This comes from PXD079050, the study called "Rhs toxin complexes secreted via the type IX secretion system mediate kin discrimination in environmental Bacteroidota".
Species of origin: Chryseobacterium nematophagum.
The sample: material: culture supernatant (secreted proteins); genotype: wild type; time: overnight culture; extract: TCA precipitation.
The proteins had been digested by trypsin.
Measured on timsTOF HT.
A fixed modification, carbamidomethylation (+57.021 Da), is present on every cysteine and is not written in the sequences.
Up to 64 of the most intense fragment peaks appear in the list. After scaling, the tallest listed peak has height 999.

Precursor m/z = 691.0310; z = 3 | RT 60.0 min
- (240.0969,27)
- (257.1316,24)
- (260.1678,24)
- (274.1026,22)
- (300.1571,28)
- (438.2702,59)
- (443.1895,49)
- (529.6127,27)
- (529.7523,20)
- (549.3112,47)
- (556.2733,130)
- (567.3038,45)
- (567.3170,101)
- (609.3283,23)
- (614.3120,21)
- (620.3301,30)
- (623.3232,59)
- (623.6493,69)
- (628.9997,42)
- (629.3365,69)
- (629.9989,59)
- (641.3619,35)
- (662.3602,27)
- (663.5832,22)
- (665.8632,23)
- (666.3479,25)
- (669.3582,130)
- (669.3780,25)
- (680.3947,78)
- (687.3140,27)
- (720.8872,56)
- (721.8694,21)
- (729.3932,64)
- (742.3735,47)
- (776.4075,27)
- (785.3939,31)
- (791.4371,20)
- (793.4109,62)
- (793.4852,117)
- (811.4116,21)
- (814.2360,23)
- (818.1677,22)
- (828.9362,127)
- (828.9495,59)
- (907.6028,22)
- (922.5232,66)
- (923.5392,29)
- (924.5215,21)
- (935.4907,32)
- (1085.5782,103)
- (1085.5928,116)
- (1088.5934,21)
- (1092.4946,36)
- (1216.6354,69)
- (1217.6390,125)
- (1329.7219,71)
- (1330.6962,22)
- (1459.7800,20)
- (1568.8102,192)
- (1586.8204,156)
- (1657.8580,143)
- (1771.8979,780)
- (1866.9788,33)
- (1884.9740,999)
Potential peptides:
1. SVIDAQQLMYQ(deam)LLEYKK 99%
Mods: deamidation on Q11
Formula: C94H151N21O29S
Theoretical neutral mass: 2070.0707 Da
Precursor mass error: +0.2 ppm
Intensity explained: 64%
Cleavages seen: 13 of 16
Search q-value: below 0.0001
Neutral mass: 2070.071 Da
Order not fixed by the main ion series: S1-V2, Y15-K17
Annotated peaks:
ion	m/z
int. IDA	300.1571
y3	438.2702
int. DAQQ	443.1895
y4-H2O	549.3112
y4	567.3170
b6	614.3120
y15³⁺	628.9997
y15³⁺ M+1	629.3365
y5	680.3947
y11-NH3²⁺	720.8872
y11²⁺	729.3932
b7	742.3735
y12²⁺	793.4109
y6	793.4852
y13²⁺	828.9362
y7	922.5232
y8	1085.5928
y9	1216.6354
y10	1329.7219
y12-NH3	1568.8102
y14	1771.8979
y15-H2O	1866.9788
y15	1884.9740